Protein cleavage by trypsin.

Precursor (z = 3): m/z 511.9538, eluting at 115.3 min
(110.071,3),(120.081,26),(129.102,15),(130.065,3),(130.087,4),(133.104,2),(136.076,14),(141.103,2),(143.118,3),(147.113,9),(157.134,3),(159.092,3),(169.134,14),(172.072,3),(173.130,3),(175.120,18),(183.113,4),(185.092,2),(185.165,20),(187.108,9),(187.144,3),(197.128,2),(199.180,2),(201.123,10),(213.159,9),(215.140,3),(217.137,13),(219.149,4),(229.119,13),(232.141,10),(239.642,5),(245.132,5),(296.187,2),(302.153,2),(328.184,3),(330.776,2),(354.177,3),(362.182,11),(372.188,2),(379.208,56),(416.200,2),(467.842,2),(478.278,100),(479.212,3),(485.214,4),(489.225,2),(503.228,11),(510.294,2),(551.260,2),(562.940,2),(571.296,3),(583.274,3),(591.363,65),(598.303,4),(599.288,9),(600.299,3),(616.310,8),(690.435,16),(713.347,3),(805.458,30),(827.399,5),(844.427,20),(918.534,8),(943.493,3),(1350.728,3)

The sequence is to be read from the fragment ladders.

The precursor's neutral mass is 1532.840 Da, given m/z 511.9538 and charge 3+.

Stepping through the y ions from the C-terminus, beginning from water plus a proton (19.018):
y1 175.120: +156.102 = R
y2 232.141: +57.021 = G
y3 379.208: +147.067 = F
y4 478.278: +99.070 = V
y5 591.363: +113.085 = L/I
y6 690.435: +99.072 = V
y7 805.458: +115.023 = D
y8 918.534: +113.076 = L/I
Delta (MH+ - last y): 615.31 = a stretch that the mass alone does not identify

With a proton (1.007) as the starting point, the b ladder from the N-terminus reads:
b2 245.132: +244.125 = possibly F + P, or L/I + M
b3 302.153: +57.021 = G
b4 416.200: +114.047 = N
b5 503.228: +87.028 = S
b6 616.310: +113.082 = L/I
b8 844.427: +228.117 = possibly D + L/I, or E + V
b9 943.493: +99.066 = V

Together the steps give [gap 244.125]GNSLLDVLVFGR, with each open stretch written as its mass. Any L could be I.

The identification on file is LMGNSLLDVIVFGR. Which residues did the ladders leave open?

- LM: calculated 244.125, observed 244.125
Peptide mass: 1532.838 Da (calculated).

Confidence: 99%
Fragment assignments:
immonium F: 120.081
GN internal: 172.072
SL-CO internal: 173.130
y1: 175.120
SL-H2O internal: 183.113
VI-CO internal: 185.165
SL internal: 201.123
VI internal: 213.159
a2: 217.137
LD internal: 229.119
y2: 232.141
y4^2: 239.642
b2: 245.132
y5^2: 296.187
b3: 302.153
LDV internal: 328.184
y3-NH3: 362.182
GNSL internal: 372.188
y3: 379.208
b4: 416.200
y4: 478.278
b5-H2O: 485.214
b5: 503.228
y5: 591.363
b6-H2O: 598.303
b6-NH3: 599.288
b6: 616.310
y6: 690.435
y7: 805.458
b8-NH3: 827.399
b8: 844.427
y8: 918.534
b9: 943.493